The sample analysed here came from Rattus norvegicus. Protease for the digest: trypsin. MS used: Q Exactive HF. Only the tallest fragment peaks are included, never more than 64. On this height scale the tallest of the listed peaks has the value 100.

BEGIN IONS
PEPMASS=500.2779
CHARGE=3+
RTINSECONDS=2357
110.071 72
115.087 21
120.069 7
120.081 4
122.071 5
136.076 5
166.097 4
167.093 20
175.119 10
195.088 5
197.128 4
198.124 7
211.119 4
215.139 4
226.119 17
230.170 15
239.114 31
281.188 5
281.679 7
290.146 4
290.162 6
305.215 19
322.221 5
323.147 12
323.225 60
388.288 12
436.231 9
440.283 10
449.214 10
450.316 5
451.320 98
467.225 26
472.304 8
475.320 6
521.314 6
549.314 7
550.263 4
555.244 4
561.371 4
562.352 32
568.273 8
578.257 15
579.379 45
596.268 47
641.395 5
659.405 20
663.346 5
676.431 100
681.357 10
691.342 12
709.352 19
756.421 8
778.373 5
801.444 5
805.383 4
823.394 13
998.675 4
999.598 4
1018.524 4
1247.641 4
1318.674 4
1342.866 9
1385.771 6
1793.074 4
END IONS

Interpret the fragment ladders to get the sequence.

The precursor at m/z 500.2779, charge 3+, has a neutral mass of 1497.812 Da.

y-ion ladder, read starting at the C-terminus, from H2O plus a proton (19.018):
y1 451.320: +432.302 = K(+304.21)
y2 579.379: +128.059 = Q
y3 676.431: +97.052 = P
Going from the last y ion to the whole peptide (MH+): 822.39 = a gap of unknown composition

Reading from the N-terminal end, the b series starts at a proton (1.007):
b2 239.114: +238.107 = a gap that fits H + T (order open)
b4 467.225: +228.111 = a gap that fits D + L/I, or E + V, or M + P (order open)
b5 596.268: +129.043 = E
b6 709.352: +113.084 = L/I
b7 823.394: +114.042 = N
From the last b ion to the whole peptide (MH+ - H2O): 657.41 = a gap of unknown composition

So far the sequence reads <238.107><228.111>ELNPQK[TMTpro], with masses in place of the unread parts. Leu and Ile weigh the same, so both are written L.

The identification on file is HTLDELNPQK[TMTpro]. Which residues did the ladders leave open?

HT accounts for the 238.107 gap (calc. 238.107).
LD accounts for the 228.111 gap (calc. 228.111).
Total: 1497.811 Da calculated, 1497.812 Da from the precursor.

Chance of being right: 99%
Peak assignments: y1 = 451.320; y2 = 579.379; y3 = 676.431; b2 = 239.114; b4 = 467.225; b5 = 596.268; b6 = 709.352; b7 = 823.394; y2-H2O = 561.371; y2-NH3 = 562.352; y2-NH3++ = 281.679; y3-NH3 = 659.405; b4-H2O = 449.214; b5-H2O = 578.257; b6-H2O = 691.342; b7-H2O = 805.383; a2 = 211.119; a5 = 568.273; a6 = 681.357; int TL-H2O = 197.128; int PQ-CO = 198.124; int TL = 215.139; int PQ = 226.119; immonium H = 110.071; intact tag = 305.215